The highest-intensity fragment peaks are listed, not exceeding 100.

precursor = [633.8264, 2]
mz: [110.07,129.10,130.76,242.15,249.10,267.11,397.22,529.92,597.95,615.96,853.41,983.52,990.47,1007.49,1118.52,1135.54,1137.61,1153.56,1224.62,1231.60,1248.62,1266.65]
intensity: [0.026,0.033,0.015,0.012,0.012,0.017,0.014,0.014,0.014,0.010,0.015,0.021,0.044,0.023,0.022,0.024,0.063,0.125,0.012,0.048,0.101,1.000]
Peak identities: 110.07: H immonium; 242.15: y2-H2O; 249.10: b2-H2O; 267.11: b2; 397.22: y3; 853.41: b6-NH3; 983.52: y7-NH3; 990.47: b7-NH3; 1007.49: b7; 1118.52: b8-NH3; 1135.54: b8; 1137.61: y8; 1266.65: prec
Best match: EHYRRQHQL
Assignment confidence: confident
Close rivals: none found
Matched intensity: 78% | Organism: Homo sapiens

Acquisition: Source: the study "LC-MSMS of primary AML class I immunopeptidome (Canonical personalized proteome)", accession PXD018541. This one is from Homo sapiens. Experimental condition: material: leukemic blasts; clinical group: acute myeloid leukemia; extract: MHC class I peptides. Protease digestion: not performed. Measured on Q Exactive HF.